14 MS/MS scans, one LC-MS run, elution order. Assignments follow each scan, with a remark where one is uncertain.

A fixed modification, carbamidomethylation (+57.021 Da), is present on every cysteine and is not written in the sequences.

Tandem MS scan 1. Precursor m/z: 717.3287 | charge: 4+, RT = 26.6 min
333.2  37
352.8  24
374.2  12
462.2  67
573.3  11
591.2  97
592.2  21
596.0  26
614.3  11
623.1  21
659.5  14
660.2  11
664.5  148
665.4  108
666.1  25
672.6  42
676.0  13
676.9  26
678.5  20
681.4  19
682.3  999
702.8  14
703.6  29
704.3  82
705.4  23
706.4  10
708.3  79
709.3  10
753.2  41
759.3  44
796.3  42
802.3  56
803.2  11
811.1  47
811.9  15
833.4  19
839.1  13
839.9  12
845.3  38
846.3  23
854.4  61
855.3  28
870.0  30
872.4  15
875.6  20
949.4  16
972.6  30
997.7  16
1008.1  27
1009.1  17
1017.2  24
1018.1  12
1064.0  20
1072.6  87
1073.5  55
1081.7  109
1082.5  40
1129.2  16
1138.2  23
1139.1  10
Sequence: no reliable match

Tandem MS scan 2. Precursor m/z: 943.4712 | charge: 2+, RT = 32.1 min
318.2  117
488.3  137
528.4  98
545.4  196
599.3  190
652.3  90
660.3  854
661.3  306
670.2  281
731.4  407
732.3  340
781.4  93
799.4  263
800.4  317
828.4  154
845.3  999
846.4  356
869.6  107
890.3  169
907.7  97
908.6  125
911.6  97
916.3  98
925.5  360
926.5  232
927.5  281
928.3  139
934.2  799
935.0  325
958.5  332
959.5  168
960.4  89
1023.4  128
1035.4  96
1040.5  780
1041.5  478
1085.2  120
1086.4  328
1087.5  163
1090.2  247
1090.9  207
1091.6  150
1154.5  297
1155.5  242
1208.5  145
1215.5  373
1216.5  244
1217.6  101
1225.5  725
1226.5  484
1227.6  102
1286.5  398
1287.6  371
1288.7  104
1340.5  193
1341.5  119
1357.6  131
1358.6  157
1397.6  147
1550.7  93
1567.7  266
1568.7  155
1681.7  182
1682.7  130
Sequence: no peptide assigned

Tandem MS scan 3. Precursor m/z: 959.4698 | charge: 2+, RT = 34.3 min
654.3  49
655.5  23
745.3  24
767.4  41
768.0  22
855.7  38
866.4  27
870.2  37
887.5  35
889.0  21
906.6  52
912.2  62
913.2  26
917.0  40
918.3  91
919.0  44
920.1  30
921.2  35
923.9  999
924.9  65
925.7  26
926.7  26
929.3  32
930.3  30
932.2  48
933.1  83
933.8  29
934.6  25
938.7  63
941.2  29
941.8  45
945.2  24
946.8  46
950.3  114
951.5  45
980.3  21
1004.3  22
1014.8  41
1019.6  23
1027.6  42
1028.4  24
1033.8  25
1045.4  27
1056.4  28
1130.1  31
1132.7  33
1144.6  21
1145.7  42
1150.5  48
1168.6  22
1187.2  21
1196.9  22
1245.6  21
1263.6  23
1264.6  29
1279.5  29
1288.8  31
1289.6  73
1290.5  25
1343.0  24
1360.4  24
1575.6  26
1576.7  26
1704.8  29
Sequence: IVETDNTMFVLSEGSFK via the M+1 peak
Confidence: leaning, 80%
Lower-ranked matches: something unlisted, doubtful, 20%
Explained peaks:
ion	m/z
a7	745.3
y7	767.4
y8	866.4
b8-NH3	887.5
y10	1144.6
b10	1150.5
b11	1263.6
y14	1575.6
y14 M+1	1576.7
y15	1704.8

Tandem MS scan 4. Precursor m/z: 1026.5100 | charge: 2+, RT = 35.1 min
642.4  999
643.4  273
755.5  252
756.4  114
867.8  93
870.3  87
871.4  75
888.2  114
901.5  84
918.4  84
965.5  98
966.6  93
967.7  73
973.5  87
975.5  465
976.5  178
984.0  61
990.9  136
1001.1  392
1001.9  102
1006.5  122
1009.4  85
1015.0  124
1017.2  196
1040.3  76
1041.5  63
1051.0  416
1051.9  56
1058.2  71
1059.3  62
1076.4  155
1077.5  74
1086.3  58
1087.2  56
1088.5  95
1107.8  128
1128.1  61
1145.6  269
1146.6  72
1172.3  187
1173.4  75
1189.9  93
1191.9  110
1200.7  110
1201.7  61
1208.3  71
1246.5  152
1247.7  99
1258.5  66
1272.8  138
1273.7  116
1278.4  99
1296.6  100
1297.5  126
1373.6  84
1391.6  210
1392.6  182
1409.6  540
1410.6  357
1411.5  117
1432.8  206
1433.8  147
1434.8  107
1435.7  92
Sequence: no peptide assigned

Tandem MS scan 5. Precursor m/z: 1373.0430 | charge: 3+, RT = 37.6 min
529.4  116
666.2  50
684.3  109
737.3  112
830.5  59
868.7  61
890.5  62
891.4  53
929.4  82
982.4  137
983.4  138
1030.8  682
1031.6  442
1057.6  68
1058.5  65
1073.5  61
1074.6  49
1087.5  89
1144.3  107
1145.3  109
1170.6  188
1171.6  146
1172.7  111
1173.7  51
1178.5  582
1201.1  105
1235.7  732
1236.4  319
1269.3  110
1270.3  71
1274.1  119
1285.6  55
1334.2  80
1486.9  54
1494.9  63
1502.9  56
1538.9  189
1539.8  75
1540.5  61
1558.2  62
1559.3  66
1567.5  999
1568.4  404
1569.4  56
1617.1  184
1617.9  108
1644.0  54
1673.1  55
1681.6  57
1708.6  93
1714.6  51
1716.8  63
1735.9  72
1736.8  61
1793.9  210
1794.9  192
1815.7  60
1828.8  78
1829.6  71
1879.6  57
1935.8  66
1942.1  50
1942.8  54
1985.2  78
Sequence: QAIDGDTAQVGPQIAEHLNIPNVSYAEDIKVEGDAVIVK
Confidence: fairly confident, 90%
Elemental formula: C180H290N48O62
Calculated monoisotopic mass: 4116.1015 Da
Error: +1.4 ppm
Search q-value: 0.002
Residues whose order the peaks leave open: Q1-I3, D4-Q9, V10-V23, S24-E27, E32-D34, A35-K39
Explained peaks:
ion	m/z
y5	529.4
b7-NH3 or y7-NH3	684.3
y8	830.5
y16^2	868.7
y9	929.4
b10-NH3	982.4
y10	1057.6
y30^3	1073.5
y11	1170.6
y11 M+1	1171.6
y36^3	1269.3
y12	1285.6
b32^2 or y32^2	1708.6
y16	1735.9
y16 M+1	1736.8

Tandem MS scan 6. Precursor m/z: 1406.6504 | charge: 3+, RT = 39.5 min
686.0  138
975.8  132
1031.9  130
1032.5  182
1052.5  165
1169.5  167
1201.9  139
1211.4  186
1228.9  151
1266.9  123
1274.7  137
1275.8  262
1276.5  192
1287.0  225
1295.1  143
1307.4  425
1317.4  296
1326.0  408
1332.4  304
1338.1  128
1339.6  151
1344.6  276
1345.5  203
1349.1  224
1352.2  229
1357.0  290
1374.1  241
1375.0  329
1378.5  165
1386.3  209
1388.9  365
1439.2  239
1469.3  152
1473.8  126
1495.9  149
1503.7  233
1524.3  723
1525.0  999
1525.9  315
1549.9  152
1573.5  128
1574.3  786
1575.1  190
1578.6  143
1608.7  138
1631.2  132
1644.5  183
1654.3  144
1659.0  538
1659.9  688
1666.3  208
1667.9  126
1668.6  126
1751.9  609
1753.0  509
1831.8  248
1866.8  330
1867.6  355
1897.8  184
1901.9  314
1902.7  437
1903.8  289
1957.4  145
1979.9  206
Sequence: no reliable match

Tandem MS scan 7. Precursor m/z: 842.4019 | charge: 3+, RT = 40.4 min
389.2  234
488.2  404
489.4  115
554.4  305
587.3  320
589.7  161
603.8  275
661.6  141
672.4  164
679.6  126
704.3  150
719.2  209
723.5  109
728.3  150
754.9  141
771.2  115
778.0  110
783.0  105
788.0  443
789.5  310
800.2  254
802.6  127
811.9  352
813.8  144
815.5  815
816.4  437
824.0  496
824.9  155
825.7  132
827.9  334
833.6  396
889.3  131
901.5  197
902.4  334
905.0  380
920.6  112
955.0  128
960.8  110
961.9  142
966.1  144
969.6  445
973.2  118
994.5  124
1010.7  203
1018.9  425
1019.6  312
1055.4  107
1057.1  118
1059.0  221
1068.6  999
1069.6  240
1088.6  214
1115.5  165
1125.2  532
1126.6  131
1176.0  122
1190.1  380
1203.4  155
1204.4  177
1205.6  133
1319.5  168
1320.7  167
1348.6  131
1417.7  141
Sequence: none found

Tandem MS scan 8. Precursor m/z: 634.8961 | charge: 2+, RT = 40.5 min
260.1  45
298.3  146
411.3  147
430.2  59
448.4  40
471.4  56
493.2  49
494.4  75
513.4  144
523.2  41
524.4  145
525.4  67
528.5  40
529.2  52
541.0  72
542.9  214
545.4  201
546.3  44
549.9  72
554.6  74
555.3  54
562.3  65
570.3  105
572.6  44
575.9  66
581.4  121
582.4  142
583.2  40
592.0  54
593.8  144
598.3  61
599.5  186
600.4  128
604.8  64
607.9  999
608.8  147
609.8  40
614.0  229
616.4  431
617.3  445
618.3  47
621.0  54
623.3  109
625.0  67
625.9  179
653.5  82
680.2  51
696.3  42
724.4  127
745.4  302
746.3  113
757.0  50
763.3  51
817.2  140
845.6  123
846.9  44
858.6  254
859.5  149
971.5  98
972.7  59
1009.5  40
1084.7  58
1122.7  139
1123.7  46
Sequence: no confident match

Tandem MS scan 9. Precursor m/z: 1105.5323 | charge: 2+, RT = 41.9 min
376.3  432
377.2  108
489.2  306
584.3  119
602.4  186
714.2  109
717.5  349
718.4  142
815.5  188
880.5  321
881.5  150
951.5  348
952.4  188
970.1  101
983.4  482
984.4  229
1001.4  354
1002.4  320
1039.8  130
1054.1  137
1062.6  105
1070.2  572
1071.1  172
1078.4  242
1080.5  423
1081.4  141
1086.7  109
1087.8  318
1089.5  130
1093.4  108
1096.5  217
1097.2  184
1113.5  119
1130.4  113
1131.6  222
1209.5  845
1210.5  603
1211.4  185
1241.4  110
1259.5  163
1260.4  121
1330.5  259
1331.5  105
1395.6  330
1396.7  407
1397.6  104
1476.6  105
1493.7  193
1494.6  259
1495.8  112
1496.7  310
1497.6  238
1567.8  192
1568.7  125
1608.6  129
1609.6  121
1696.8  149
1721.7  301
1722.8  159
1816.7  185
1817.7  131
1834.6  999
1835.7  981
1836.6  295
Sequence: not identified

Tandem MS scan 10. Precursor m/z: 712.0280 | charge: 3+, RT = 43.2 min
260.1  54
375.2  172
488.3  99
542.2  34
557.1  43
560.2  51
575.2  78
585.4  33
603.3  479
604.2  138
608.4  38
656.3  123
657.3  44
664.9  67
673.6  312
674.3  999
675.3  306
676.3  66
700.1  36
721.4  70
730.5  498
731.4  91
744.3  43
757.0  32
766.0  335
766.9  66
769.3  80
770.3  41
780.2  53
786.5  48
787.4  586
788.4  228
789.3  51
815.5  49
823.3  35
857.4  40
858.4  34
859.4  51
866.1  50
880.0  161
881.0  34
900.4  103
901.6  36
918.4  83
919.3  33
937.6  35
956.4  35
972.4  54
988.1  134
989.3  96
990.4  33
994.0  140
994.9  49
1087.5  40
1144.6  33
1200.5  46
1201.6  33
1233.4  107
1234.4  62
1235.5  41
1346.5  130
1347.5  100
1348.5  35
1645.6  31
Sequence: SADETAVIMADELIADLDLK via the M+1 peak
Confidence: fairly confident, 90%
Elemental formula: C91H153N21O35S
Calculated monoisotopic mass: 2132.0559 Da
Residues whose order the peaks leave open: S1-A2, D3-E4, V7-M9, D11-E12, I14-A15
Explained peaks:
ion	m/z
y2	260.1
y3	375.2
y4	488.3
b6-H2O	557.1
b6	575.2
y5-H2O	585.4
y5	603.3
y5 M+1	604.2
y6-H2O or b7-H2O	656.3
b13^2 or y12^2	673.6
y6 or b7	674.3
y13^2 or b14^2	730.5
b15-H2O^2	757.0
b15^2	766.0
b8-H2O or y7-H2O	769.3
y14^2	780.2
y7	787.4
y7 M+1	788.4
y15^2	815.5
b16^2	823.3
y16^2	866.1
b17^2	880.0
y8	900.4
y8 M+1	901.6
b9	918.4
b9 M+1	919.3
b18^2	937.6
y18^2	988.1
b19^2	994.0
y10	1144.6
b12	1233.4
b12 M+1	1234.4
b13 or y12	1346.5
b16	1645.6

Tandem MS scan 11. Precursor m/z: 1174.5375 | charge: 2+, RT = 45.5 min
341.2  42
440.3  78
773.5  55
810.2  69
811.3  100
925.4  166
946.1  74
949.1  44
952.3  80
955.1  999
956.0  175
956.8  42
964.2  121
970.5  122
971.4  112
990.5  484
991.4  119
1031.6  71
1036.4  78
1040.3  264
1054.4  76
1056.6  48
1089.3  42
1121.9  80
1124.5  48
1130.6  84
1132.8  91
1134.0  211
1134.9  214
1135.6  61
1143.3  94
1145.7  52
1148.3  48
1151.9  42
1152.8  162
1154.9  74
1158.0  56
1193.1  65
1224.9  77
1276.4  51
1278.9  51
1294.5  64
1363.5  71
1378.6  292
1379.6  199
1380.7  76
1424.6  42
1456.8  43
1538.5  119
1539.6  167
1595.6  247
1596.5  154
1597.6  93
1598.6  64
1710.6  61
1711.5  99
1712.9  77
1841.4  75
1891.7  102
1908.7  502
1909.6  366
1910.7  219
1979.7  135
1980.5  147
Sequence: no confident match

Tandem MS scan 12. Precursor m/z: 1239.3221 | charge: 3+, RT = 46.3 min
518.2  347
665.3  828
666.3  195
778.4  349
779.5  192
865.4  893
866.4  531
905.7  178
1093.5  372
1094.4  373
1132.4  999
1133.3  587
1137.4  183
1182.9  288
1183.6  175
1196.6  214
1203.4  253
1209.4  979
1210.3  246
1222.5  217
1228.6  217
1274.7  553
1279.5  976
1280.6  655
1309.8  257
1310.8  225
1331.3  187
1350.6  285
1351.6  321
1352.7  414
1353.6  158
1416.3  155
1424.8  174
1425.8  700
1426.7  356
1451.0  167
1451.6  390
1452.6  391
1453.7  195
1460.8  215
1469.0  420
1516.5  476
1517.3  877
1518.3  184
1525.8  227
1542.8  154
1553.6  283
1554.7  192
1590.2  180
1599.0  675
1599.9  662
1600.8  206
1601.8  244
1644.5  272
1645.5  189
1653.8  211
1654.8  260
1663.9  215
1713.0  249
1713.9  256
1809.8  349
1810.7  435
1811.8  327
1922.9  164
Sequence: no peptide assigned

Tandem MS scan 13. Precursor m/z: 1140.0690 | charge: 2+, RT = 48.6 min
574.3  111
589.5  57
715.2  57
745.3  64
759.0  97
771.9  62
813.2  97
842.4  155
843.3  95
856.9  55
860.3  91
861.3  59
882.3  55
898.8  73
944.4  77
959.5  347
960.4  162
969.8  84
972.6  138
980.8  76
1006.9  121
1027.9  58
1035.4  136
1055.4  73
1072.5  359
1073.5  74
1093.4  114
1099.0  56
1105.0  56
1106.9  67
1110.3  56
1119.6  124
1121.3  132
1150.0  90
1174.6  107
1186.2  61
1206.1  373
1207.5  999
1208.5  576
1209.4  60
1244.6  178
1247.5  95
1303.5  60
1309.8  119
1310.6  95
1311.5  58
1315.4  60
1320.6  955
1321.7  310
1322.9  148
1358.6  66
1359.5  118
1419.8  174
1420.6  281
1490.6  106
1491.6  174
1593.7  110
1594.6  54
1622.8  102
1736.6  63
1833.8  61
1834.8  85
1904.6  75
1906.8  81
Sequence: not identified

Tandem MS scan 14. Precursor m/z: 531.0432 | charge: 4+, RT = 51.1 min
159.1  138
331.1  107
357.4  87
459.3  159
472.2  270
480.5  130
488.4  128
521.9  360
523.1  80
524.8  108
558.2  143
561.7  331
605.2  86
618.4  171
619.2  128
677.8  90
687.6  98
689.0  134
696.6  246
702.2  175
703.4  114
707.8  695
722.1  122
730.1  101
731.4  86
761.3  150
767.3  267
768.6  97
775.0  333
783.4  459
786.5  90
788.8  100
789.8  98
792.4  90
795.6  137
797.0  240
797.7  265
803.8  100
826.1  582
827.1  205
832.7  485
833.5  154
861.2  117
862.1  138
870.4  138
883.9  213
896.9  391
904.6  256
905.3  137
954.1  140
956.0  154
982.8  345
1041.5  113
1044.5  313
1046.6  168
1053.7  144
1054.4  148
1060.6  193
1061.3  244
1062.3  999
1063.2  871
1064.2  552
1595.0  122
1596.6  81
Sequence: no peptide assigned

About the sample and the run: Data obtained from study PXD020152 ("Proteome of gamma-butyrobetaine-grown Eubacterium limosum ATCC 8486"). Source organism: Eubacterium limosum. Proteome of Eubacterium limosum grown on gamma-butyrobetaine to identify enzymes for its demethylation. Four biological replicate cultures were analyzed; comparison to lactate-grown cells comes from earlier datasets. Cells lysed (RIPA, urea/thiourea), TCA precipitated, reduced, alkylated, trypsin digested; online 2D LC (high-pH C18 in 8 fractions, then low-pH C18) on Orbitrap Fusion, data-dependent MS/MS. Recorded for this sample: strain: ATCC 8486; genome: CP019962.1; material: cells; treatment: gamma-butyrobetaine as growth substrate; dose: 50 mM; medium: defined anaerobic low salt medium. The digest was prepared with trypsin. Instrument | Orbitrap Fusion. Fragment masses are of low resolution, good to about 0.5 m/z.